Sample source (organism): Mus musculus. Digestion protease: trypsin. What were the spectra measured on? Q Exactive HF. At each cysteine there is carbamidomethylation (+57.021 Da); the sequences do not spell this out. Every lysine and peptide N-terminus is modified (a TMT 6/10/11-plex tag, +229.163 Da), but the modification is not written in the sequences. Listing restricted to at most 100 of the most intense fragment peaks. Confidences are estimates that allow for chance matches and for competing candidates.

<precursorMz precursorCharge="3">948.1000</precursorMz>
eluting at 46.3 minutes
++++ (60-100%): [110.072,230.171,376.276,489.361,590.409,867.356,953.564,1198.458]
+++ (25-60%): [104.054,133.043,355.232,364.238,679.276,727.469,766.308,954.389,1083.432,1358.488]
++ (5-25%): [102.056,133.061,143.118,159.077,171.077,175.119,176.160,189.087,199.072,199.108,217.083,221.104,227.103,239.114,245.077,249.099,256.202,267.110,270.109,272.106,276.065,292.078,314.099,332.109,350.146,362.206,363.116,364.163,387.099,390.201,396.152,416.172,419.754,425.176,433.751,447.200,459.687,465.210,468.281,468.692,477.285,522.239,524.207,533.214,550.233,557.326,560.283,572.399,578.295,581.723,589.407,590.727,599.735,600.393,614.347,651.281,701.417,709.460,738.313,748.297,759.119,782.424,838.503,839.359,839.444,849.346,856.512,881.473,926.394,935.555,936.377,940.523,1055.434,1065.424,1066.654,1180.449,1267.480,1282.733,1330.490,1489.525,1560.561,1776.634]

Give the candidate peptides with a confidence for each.
CCESTSEDCMASELPEHTIK, probability 0.99

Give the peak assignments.
imm(E) at 102.056 | imm(M) at 104.054 | imm(H) at 110.072 | imm(C(cam)) at 133.043 | AS internal at 159.077 | ST-H2O internal at 171.077 | ST internal at 189.087 | ES-H2O internal at 199.072 | PE-CO internal at 199.108 | ES internal at 217.083 | HT-H2O internal at 221.104 | PE internal at 227.103 | tag ion at 230.171 | HT internal at 239.114 | ED internal at 245.077 | EH-H2O internal at 249.099 | EH internal at 267.110 | DC internal at 276.065 | CM internal at 292.078 | SED-H2O internal at 314.099 | SED internal at 332.109 | y4-H2O^2 at 355.232 | a1 at 362.206 | CMA internal at 363.116 | PEH internal at 364.163 | y4^2 at 364.238 | y1 at 376.276 | b1 at 390.201 | y5-H2O^2 at 419.754 | PEHT internal at 465.210 | y6-H2O^2 at 468.281 | y6^2 at 477.285 | y2 at 489.361 | a2 at 522.239 | b2 at 550.233 | y3-H2O at 572.399 | PEHTI internal at 578.295 | y3 at 590.409 | a3 at 651.281 | b3 at 679.276 | y4-H2O at 709.460 | y4 at 727.469 | a4 at 738.313 | b4-H2O at 748.297 | b4 at 766.308 | y5-H2O at 838.503 | a5 at 839.359 | b5-H2O at 849.346 | y5 at 856.512 | b5 at 867.356 | a6 at 926.394 | y6-H2O at 935.555 | b6-H2O at 936.377 | y6 at 953.564 | b6 at 954.389 | a7 at 1055.434 | b7-H2O at 1065.424 | y7 at 1066.654 | b7 at 1083.432 | b8-H2O at 1180.449 | b8 at 1198.458 | y9 at 1282.733 | a9 at 1330.490 | b9 at 1358.488 | b10 at 1489.525 | b11 at 1560.561 | b13 at 1776.634

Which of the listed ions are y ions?
y1, y2, y3, y4, y5, y6, y7 and y9.

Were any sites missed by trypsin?
No.

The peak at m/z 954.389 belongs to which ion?
At m/z 954.389: b6, corresponding to the first 6 residues (CCESTS), charge 1+.